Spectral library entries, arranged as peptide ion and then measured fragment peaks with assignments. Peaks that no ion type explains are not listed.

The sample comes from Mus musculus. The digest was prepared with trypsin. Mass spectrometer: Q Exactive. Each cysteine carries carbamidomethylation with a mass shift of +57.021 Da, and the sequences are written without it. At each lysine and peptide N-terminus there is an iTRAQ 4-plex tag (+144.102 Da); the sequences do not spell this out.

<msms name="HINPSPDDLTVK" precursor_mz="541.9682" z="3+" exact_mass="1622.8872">
<mz>291.215 509.296 491.331 390.284 328.114 255.151 931.524 282.168 395.253 604.416 145.108 110.071 213.087 303.678 675.371 719.444 157.097 693.382 834.471 185.092 1020.488 481.301 173.129 201.124 441.198 816.459 913.513 167.082 338.189 512.200 606.354 586.406 212.103 665.389 473.322</mz>
<h>100 88 52 48 46 29 20 20 19 17 16 15 13 13 12 12 12 11 10 9 8 7 6 5 5 4 4 4 4 4 4 3 3 3 3</h>
<assignment>"y1" "b3" "y3" "y2" "int PDD" "b3^2+" "y7" "b1" "b2" "y4" "intact tag" "imm H" "int PD" "b4^2+" "b5-H2O" "y5" "int PS-CO" "b5" "y6" "int PS" "b8" "a3" "int TV-CO" "int TV" "int PDDL" "y6-H2O" "y7-H2O" "int PS-H2O" "b5-H2O^2+" "int PSPDD" "b4" "y4-H2O" "int NP" "a5" "y3-H2O"</assignment>
</msms>
P(correct): 99%